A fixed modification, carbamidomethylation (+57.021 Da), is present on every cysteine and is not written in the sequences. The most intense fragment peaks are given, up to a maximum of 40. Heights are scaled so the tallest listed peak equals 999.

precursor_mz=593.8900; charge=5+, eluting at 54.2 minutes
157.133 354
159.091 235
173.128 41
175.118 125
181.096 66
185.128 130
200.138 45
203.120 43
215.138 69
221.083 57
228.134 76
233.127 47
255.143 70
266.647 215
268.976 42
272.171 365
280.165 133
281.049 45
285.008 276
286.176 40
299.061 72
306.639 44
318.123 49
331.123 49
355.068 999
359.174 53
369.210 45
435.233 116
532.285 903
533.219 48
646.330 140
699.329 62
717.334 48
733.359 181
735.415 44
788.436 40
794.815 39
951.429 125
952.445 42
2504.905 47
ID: AITTSQDLQWMVQ[+0.9840]PTVITSMSNPYPR, low or AITTSQDLQ[+0.9840]WMVQPTVITSMSNPYPR, very low or AITTSQDLQWMVQPTVITSMSNPYPR with an M+1 precursor, very low
Source protein: Fos-related antigen 2 (FOSL2, P15408) | Precursor neutral mass: 2964.414 Da
Interpreted peaks (top candidate): [(157.133, "a2"), (159.091, "W immonium"), (175.118, "y1"), (185.128, "b2"), (215.138, "int. IT"), (255.143, "y2-NH3"), (266.647, "y4++"), (272.171, "y2"), (286.176, "b3"), (318.123, "int. WM"), (331.123, "int. SQD"), (369.210, "b4-H2O"), (435.233, "y3"), (532.285, "y4"), (646.330, "y5"), (699.329, "b7-H2O"), (717.334, "b7"), (733.359, "y6"), (951.429, "y8")]

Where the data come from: Organism: Homo sapiens. Fragmentation was done with HCD.